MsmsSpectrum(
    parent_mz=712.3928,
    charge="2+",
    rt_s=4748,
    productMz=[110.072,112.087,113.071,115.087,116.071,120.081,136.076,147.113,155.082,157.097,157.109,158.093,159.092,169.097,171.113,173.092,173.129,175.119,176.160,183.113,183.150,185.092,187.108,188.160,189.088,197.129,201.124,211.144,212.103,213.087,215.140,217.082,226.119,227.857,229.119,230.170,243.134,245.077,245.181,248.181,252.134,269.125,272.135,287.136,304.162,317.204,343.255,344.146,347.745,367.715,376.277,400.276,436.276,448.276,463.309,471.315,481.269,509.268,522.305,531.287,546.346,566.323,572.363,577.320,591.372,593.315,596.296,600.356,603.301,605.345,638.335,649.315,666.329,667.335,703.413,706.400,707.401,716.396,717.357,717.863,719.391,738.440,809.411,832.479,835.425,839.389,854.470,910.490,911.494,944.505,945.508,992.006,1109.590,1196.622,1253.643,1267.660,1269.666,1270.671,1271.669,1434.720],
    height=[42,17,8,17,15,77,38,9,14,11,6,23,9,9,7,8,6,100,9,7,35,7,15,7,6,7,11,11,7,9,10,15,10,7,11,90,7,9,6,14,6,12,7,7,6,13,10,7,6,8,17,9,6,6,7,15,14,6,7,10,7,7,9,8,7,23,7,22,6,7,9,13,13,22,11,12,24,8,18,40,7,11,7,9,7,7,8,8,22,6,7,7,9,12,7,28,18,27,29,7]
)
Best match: [TMT6plex]-SFEIFGPIER
P(correct): 99%
Modified residues: a TMT 6/10/11-plex tag on the N-terminus; Precursor mass error: +0.0 ppm; Matched intensity: 27%; Bond coverage: 6 of 9; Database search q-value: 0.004; Measured neutral mass: 1422.771 Da
Assigned peaks: 112.087 is immonium R-NH3, 120.081 is immonium F, 157.109 is y1-H2O, 158.093 is y1-NH3, 175.119 is y1, 230.170 is cleaved tag, 287.136 is y2-NH3, 304.162 is y2, 317.204 is b1, 436.276 is a2, 593.315 is b3, 706.400 is b4, 910.490 is b6

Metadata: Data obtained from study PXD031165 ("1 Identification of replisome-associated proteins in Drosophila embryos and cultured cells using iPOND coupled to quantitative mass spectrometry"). Species sampled: Drosophila melanogaster. Sample conditions: extract: iPOND streptavidin pull-down of EdU-labelled nascent chromatin; multiplexed conditions: EdU pulse and thymidine chase replicates. The enzyme used for digestion was trypsin. Fragmentation was carried out by HCD.